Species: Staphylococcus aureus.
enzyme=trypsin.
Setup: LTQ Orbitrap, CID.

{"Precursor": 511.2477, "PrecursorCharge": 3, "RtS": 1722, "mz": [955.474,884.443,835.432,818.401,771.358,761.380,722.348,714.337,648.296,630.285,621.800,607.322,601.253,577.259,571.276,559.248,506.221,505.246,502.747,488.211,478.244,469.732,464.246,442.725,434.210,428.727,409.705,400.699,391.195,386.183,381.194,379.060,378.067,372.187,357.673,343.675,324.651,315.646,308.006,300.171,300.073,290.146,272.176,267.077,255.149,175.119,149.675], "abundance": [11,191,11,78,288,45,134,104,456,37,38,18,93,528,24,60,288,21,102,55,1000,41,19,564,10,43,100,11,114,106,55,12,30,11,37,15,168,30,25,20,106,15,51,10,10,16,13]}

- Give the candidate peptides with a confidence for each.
  HYWNIGIAADTDR - almost certain

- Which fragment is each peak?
  y1 = 175.119 | y2 = 290.146 | y3 = 391.195 | y4 = 506.221 | y5 = 577.259 | y6 = 648.296 | y6++ = 324.651 | y7 = 761.380 | y7++ = 381.194 | y8 = 818.401 | y8++ = 409.705 | b4 = 601.253 | b5 = 714.337 | b5++ = 357.673 | b6 = 771.358 | b6++ = 386.183 | b7 = 884.443 | b7++ = 442.725 | b8 = 955.474 | b8++ = 478.244 | b10++ = 571.276 | b11++ = 621.800 | y4-H2O = 488.211 | y5-H2O = 559.248 | y6-H2O = 630.285 | y6-H2O++ = 315.646 | y7-H2O++ = 372.187 | y8-H2O++ = 400.699 | b7-NH3++ = 434.210 | b8-NH3++ = 469.732 | precursor-H2O+++ = 505.246

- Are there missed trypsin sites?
  None.